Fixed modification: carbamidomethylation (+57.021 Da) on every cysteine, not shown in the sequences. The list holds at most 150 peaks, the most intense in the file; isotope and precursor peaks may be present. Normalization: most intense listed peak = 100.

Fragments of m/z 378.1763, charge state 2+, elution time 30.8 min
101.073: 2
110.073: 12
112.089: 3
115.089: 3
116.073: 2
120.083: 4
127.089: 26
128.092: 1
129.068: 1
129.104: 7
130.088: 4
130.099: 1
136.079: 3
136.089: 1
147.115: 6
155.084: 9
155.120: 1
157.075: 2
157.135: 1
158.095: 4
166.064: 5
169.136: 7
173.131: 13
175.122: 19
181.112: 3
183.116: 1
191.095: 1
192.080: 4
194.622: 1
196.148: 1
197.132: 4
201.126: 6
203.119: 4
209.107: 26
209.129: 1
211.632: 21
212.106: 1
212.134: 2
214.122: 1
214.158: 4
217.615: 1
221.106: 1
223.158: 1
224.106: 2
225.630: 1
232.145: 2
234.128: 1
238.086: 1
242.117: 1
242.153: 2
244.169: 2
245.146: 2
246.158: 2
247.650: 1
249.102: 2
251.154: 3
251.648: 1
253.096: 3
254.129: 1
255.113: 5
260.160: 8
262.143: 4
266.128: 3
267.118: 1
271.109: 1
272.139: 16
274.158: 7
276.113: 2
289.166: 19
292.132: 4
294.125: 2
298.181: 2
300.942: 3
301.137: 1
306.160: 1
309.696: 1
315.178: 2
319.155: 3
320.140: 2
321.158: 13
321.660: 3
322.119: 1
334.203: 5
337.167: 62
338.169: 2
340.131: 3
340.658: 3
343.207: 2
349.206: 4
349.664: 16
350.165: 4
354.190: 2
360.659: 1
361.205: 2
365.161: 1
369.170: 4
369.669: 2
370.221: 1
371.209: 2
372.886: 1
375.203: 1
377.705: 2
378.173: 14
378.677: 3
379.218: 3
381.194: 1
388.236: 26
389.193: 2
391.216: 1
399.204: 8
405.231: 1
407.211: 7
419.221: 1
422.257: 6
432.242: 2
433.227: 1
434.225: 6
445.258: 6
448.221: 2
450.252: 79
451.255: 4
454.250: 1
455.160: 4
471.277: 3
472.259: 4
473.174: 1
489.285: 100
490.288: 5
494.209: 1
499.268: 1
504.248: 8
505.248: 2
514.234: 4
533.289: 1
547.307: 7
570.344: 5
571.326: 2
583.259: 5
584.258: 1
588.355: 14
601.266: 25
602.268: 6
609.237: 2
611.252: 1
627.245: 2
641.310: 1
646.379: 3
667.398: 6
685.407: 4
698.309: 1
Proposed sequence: GPSDHDK
Probability correct: 95%
Modified residues: none; Calculated monoisotopic mass: 754.3246 Da; Bonds covered: 6 of 6; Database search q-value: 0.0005; Protein match: ABC transporter ATP-binding protein (ykpA, A0A1D2KY73); Location: 146-152; Measured neutral mass: 754.338 Da; Termini: one end was not made by the enzyme
Fragment matches: imm H = 110.073, a2+ = 127.089, a2+ isotope = 128.092, y1-H2O+ = 129.104, y1-NH3+ = 130.088, y1+ = 147.115, b2+ = 155.084, a3+ = 214.122, b3-H2O+ = 224.106, b3+ = 242.117, y2+ = 262.143, y5-H2O++ = 292.132, y5++ = 301.137, y6-H2O++ = 340.658, y6++ = 349.664, y6++ isotope = 350.165, precursor-H2O++ = 369.170, precursor-H2O++ isotope = 369.669, precursor++ = 378.173, precursor++ isotope = 378.677, y3-H2O+ = 381.194, y3+ = 399.204, b5+ = 494.209, y4+ = 514.234, y5-H2O+ = 583.259, y5-H2O+ isotope = 584.258, y5+ = 601.266, y5+ isotope = 602.268, b6+ = 609.237

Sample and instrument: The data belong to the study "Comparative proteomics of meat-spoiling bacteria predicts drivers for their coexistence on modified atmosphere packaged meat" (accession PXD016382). Conditions of this sample: material: bacterial cells; medium: meat simulation medium; time: exponential growth phase. The sample was digested using trypsin. MS/MS on Q Exactive HF-X, fragmentation by HCD.